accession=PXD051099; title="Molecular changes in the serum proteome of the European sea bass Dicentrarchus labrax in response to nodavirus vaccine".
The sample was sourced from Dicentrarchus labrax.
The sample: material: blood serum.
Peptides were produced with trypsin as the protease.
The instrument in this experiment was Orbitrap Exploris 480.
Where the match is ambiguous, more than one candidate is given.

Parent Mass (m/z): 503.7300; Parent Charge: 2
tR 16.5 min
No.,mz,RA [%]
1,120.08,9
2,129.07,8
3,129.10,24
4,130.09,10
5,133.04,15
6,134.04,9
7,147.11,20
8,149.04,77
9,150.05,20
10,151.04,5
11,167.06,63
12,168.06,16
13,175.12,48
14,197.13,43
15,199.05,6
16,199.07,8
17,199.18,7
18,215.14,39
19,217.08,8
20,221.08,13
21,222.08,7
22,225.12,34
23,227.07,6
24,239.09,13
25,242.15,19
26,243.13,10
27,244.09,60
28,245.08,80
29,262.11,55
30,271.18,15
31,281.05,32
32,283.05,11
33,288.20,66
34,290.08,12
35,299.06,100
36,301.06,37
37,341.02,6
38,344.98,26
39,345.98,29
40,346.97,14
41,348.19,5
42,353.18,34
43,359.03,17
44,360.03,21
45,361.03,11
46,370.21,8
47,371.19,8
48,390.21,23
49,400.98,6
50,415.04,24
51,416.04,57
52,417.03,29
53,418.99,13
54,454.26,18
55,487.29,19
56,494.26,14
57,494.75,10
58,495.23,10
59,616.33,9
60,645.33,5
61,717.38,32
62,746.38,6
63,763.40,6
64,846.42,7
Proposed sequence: C[+57.0215]ETEGPSVK 0.90
Modified residues: carbamidomethylation on C1
Calculated monoisotopic mass: 1005.4437 Da
Precursor error: +1.7 ppm
Explained intensity: 9%
Cleavages seen: 4 of 8
Protein: Apolipoprotein Ba (apoba, A0A8C4DSJ0)
Location: 2930-2938
Taxon: Dicentrarchus labrax
Observed mass: 1005.445 Da
Peaks accounted for: 129.10 y1-18; 130.09 y1-17; 133.04 a1; 147.11 y1; 290.08 b2; 616.33 y6; 717.38 y7; 846.42 y8